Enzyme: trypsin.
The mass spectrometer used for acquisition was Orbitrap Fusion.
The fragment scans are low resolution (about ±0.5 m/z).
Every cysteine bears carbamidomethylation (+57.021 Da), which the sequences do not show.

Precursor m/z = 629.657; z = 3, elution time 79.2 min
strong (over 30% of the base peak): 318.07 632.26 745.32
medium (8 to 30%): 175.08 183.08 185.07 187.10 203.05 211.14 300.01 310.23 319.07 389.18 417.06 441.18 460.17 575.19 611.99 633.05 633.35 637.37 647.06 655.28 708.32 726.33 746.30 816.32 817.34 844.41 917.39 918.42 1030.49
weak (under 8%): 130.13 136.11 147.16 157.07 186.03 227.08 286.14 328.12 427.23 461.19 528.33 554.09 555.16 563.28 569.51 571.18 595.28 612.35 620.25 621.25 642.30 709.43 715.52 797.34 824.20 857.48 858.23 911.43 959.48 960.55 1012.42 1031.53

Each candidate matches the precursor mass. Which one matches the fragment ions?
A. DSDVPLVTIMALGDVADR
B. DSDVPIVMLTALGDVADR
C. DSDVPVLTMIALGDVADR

B (DSDVPIVMLTALGDVADR).

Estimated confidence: 99%
Peaks accounted for: y6 632.26; y7 745.32; b3 318.07; b3-H2O 300.01; y8 816.32; y1 175.08; y9 917.39; y7 isotope 746.30; b7-H2O 708.32; y5 575.19; y10 1030.49; b7 726.33; y9 isotope 918.42; b4 417.06; y4 460.17; y8 isotope 817.34; b2 203.05; b2-H2O 185.07; y1-H2O 157.07; b7-H2O isotope 709.43; y10 isotope 1031.53